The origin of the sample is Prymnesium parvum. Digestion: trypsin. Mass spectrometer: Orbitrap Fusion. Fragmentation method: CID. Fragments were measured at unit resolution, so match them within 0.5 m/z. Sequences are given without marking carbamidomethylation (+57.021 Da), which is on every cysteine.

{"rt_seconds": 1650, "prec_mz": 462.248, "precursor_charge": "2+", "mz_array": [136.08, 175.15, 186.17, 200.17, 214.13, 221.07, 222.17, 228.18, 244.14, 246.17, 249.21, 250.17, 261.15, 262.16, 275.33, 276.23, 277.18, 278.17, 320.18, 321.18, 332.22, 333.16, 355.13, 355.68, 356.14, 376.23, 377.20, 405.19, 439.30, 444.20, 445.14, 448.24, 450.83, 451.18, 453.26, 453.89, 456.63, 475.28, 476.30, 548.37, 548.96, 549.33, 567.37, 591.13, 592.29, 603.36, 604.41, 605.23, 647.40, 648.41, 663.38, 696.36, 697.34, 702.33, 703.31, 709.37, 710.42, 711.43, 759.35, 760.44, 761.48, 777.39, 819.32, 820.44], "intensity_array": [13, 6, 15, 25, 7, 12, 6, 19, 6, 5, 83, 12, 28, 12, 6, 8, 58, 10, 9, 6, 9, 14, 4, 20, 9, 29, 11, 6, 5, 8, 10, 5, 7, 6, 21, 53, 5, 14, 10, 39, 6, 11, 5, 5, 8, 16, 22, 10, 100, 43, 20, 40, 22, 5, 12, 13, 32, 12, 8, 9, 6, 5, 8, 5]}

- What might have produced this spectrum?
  {"YIVSQGTR": "99%"}

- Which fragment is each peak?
  y1 at 175.15, y2 at 276.23, y3 at 333.16, y5 at 548.37, y6 at 647.40, y7 at 760.44, b2 at 277.18, b3 at 376.23, a2 at 249.21, precursor-H2O(2+) at 453.26

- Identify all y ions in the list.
  y1, y2, y3, y5, y6 and y7.